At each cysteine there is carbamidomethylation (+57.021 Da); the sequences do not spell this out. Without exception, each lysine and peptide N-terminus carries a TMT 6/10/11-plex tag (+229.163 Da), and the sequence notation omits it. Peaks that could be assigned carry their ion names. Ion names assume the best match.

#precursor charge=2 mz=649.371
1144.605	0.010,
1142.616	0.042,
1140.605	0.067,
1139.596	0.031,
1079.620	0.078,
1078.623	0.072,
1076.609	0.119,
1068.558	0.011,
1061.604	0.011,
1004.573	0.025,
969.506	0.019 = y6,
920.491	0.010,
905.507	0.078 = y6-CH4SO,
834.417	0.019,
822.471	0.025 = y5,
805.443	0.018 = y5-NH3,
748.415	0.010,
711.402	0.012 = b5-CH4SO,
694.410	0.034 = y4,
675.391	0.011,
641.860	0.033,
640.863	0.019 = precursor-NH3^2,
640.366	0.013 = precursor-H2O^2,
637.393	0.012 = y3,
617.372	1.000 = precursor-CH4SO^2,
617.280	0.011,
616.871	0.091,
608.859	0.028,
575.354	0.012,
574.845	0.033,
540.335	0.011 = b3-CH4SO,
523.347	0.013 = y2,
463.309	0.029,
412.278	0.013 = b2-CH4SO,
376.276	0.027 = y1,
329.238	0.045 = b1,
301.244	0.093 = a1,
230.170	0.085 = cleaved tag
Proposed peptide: VM[+15.9949]QGNFK
Probability correct: 90%
Molecular formula: C52[13C]8H98N12[15N]2O15S
Intensity explained: 67%
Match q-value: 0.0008
Protein match: 60S ribosomal protein L18a (CHLRE_01g047750v5, A8HN50)
Location: 2-8
Protein's organism: Chlamydomonas reinhardtii

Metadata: Sample source (organism): Chlamydomonas reinhardtii. Sample conditions: material: extracellular vesicles from culture medium. For digestion, trypsin was used. The measurements used Orbitrap Fusion as the mass spectrometer and HCD for fragmentation.